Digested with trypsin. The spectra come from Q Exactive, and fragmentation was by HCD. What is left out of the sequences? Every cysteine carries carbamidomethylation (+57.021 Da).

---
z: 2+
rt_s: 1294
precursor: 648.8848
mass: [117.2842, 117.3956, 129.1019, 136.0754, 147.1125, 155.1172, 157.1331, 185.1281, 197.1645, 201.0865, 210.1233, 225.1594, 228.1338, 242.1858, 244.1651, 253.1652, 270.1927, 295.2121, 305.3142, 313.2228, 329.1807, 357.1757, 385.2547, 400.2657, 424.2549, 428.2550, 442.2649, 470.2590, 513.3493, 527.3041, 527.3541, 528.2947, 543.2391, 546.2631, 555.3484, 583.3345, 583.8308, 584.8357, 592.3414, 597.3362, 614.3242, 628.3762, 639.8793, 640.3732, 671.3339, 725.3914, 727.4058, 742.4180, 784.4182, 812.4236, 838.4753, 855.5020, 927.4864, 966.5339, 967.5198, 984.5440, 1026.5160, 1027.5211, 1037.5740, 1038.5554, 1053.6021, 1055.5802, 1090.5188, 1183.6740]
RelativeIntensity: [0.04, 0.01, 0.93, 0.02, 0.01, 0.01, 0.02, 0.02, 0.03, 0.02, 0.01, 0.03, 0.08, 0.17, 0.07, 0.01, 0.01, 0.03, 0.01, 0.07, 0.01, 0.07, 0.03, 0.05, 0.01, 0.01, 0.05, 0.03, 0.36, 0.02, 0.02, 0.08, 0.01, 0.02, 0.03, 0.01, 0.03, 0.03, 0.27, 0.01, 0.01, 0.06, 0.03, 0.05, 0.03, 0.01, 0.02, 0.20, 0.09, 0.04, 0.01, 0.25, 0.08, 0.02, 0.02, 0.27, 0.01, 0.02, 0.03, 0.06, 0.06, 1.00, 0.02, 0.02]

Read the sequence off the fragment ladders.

In neutral form, the 2+ precursor at m/z 648.8848 has a mass of 1295.755 Da.

y fragments, read from the C-terminus, starting with one water and one proton (19.018):
y1 147.1125: +128.0947 = K
y2 244.1651: +97.0526 = P
y3 400.2657: +156.1006 = R
y4 513.3493: +113.0836 = L/I
y5 628.3762: +115.0269 = D
y6 742.4180: +114.0418 = N
y7 855.5020: +113.0840 = L/I
y8 984.5440: +129.0420 = E
y9 1055.5802: +71.0362 = A
y10 1183.6740: +128.0938 = K
The whole peptide (MH+) lies 113.09 above the last y ion, matching L/I

With a proton (1.007) as the starting point, the b ladder from the N-terminus reads:
b2 242.1858: +241.1785 = tentatively K + L/I, order unknown
b3 313.2228: +71.0370 = A
b4 442.2649: +129.0421 = E
b5 555.3484: +113.0835 = L/I
b7 784.4182: +229.0698 = tentatively D + N, order unknown
b9 1053.6021: +269.1839 = tentatively L/I + R, order unknown
From the final b ion to the whole peptide (MH+ minus water): 225.15 = tentatively K + P, order unknown

The match is the peptide LKAELNDIRPK. Its calculated mass is 1295.756 Da. The steps do not tell L from I, so the letters chosen there are not shown by the ladders.

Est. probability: 99%
Peak labels:
129.10	y1-H2O
147.11	y1
201.09	int AE
225.16	b2-NH3
228.13	int LN
242.19	b2
244.17	y2
270.19	int IR
295.21	b3-H2O
313.22	b3
329.18	int KAE
357.18	int ELN
400.27	y3
424.25	b4-H2O
428.26	y7^2
442.26	b4
513.35	y4
527.30	b9^2
527.35	a5
528.29	y9^2
555.35	b5
583.33	y10-H2O^2
583.83	y10-NH3^2
592.34	y10^2
628.38	y5
639.88	prec-H2O^2
640.37	prec-NH3^2
725.39	y6-NH3
742.42	y6
784.42	b7
838.48	y7-NH3
855.50	y7
966.53	y8-H2O
967.52	y8-NH3
984.54	y8
1037.57	y9-H2O
1038.56	y9-NH3
1053.60	b9
1055.58	y9
1183.67	y10